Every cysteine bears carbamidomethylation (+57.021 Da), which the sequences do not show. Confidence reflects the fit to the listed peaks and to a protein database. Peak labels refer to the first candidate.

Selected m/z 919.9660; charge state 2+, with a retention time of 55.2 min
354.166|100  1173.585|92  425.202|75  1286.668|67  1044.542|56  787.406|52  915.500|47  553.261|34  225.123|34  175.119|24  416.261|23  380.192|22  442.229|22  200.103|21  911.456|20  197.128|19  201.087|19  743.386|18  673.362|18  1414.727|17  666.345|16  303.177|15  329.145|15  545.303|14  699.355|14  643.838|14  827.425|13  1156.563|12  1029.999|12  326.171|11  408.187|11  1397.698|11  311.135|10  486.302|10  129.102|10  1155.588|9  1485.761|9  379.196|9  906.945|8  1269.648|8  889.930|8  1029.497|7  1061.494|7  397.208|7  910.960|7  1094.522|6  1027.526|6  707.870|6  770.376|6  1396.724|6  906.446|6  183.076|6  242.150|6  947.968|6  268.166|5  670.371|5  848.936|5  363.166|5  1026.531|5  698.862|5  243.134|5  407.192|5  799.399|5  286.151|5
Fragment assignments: 354.166 -> b3, 1173.585 -> y9, 425.202 -> b4, 1286.668 -> y10, 1044.542 -> y8, 787.406 -> y6, 915.500 -> y7, 553.261 -> b5, 225.123 -> b2, 175.119 -> y1, 416.261 -> y3, 442.229 -> internal LEAQ, 200.103 -> internal AQ, 911.456 -> precursor-NH3^2+, 197.128 -> a2, 201.087 -> internal EA, 743.386 -> y12^2+, 673.362 -> y5, 1414.727 -> y11, 666.345 -> b6, 303.177 -> y2, 329.145 -> internal EAQ, 545.303 -> y4, 699.355 -> y11-NH3^2+, 643.838 -> y10^2+, 1156.563 -> y9-NH3, 326.171 -> a3, 1397.698 -> y11-NH3, 311.135 -> internal EAQ-H2O, 1485.761 -> y12, 1269.648 -> y10-NH3, 397.208 -> a4, 910.960 -> precursor-H2O^2+, 1027.526 -> y8-H2O iso1, 707.870 -> y11^2+, 770.376 -> y6-NH3, 1396.724 -> y11-H2O, 183.076 -> internal EA-H2O, 242.150 -> internal QL, 1026.531 -> y8-H2O, 698.862 -> y11-H2O^2+, 243.134 -> internal LE, 407.192 -> b4-H2O, 799.399 -> y13-NH3^2+, 286.151 -> y2-NH3
Shortlist:
  (-17.03)-QLEAQLEEKNQELQR | 99%
Modifications: cyclisation to pyroglutamate on the N-terminus | Formula: C77H127N23O29 | Explained intensity: 86% | Protein: Liprin-alpha-3 (PPFIA3, O75145) | Position in protein: 401-415 | Organism: Homo sapiens

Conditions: Sample species: Homo sapiens. Recorded for this sample: clinical group: histologically normal; time: adult; material: frontal cortex; extract: basic reversed-phase peptide fractionation; method: basic reversed-phase fractionation, LTQ Orbitrap Elite; fraction: 08. The proteins were cleaved with trypsin. Fragmentation technique: HCD.